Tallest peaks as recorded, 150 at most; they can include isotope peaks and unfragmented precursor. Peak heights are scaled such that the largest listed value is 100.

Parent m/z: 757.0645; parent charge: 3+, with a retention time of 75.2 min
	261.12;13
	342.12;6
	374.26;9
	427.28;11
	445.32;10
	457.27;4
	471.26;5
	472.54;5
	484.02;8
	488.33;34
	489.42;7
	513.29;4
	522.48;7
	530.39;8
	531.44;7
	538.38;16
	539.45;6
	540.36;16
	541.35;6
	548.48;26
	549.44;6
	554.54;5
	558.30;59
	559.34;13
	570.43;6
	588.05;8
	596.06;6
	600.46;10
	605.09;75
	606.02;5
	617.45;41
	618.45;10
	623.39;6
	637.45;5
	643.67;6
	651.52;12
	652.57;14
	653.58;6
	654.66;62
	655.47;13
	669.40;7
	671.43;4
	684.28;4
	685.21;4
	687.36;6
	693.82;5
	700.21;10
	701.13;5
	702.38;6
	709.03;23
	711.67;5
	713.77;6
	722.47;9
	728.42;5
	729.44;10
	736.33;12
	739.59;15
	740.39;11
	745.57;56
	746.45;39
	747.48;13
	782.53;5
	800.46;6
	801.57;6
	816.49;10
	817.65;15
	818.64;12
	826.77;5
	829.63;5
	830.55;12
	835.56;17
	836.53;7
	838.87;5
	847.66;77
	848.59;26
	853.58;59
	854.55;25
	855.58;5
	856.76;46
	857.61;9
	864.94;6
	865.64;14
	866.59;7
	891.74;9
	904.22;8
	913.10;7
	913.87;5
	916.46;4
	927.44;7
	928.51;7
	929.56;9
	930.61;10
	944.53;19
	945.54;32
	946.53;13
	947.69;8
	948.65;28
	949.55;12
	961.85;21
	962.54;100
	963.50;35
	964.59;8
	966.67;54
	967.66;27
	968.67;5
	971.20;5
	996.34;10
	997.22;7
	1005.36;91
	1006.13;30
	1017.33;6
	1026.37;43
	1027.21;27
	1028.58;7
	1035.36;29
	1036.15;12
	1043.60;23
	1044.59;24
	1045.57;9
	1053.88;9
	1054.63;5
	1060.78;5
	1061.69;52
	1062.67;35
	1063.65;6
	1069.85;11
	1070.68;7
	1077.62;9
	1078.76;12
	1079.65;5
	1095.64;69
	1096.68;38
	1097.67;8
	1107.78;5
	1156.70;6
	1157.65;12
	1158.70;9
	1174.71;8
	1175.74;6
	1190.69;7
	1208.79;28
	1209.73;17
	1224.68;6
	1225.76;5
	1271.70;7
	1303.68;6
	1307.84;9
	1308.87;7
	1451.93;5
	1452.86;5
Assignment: LSEDLPVVIEIVDTEENLNK
Chance of being right: 0.99
Modified residues: none
Elemental formula: C99H165N23O37
Calculated mass: 2268.1737 Da
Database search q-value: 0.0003
Order taken from the database: E3-D4, P6-V8, N19-K20
Ions assigned:
- 962.54: y8
- 1005.36: b18^2
- 847.66: y7
- 605.09: b11^2
- 1095.64: b10
- 654.66: b12^2
- 558.30: b5
- 853.58: b8
- 966.67: b9
- 1061.69: y9
- 856.76: y15^2
- 617.45: y5
- 746.45: y6
- 1096.68: b10+i
- 963.50: y8+i
- 1062.67: y9+i
- 488.33: y4
- 945.54: y8-17
- 1035.36: y18^2
- 1208.79: b11
- 948.65: b9-18 or b17^2
- 967.66: b9+i
- 548.48: b10^2
- 848.59: y7+i
- 854.55: b8+i
- 1044.59: y9-17
- 1043.60: y9-18
- 709.03: y12^2
- 944.53: y8-18
- 1209.73: b11+i
- 835.56: b8-18
- 540.36: b5-18
- 652.57: y11^2
- 559.34: b5+i
- 946.53: y8-17+i
- 261.12: y2
- 747.48: y6+i
- 1078.76: y19^2
- 1157.65: y10-17
- 427.28: b4-18
- 729.44: y6-17
- 445.32: b4
- 996.34: b18-18^2
- 618.45: y5+i
- 1158.70: y10-17+i
- 1045.57: y9-17+i
- 891.74: b16^2
- 374.26: y3
- 1307.84: b12
- 1174.71: y10
- 530.39: a5
- 588.05: y10^2
- 489.42: y4+i
- 1308.87: b12+i
- 913.10: y16^2
- 836.53: b8-18+i
- 1156.70: y10-18
- 1175.74: y10+i
- 1303.68: y11
- 541.35: b5-18+i
- 728.42: y6-18
- 637.45: b6-18

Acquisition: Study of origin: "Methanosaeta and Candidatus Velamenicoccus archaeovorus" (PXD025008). The protease here was trypsin. Spectra from LTQ Orbitrap Velos, fragmentation method CID. Fragment tolerance: 0.5 m/z.